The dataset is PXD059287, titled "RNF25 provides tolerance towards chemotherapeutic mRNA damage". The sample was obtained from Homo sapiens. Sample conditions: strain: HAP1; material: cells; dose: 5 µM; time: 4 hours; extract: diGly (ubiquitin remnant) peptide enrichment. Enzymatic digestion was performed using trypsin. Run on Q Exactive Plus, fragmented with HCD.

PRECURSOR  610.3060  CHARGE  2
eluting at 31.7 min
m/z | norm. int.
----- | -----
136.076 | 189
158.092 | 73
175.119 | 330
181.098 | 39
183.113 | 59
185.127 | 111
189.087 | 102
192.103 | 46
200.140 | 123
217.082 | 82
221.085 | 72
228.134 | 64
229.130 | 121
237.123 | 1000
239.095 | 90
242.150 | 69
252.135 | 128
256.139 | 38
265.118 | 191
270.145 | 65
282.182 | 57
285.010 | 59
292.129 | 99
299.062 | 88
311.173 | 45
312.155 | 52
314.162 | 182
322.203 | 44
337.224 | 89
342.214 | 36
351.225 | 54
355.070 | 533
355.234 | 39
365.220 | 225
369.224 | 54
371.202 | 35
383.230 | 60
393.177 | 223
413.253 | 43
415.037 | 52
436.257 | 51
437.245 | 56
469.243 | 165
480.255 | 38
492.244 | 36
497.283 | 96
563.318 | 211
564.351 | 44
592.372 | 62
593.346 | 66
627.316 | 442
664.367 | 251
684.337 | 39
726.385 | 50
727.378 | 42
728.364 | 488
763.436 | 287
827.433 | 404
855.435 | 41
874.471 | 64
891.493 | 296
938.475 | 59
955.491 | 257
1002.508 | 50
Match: TYQVTPM[Oxidation]TPR[Label:13C(6)15N(4)] (99%)
Monoisotopic mass: 1218.5942 Da
Error: +2.6 ppm
Cleavages seen: 7 of 9
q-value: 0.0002
From protein: Disks large-associated protein 5 (DLGAP5, Q15398)
Position in protein: 322-331
Taxon: Homo sapiens
Matched peaks: 185.127 y(1), 282.182 y(2), 383.230 y(3), 627.316 y(5), 314.162 y(5)++, 728.364 y(6), 827.433 y(7), 955.491 y(8), 265.118 b(2), 393.177 b(3), 492.244 b(4), 365.220 y(3)-H2O, 563.318 y(5)-CH4SO, 664.367 y(6)-CH4SO, 763.436 y(7)-CH4SO, 891.493 y(8)-CH4SO, 469.243 y(8)-H2O++, 237.123 a(2), 200.140 internal QV-CO, 228.134 internal QV, 292.129 internal YQ, 136.076 immonium Y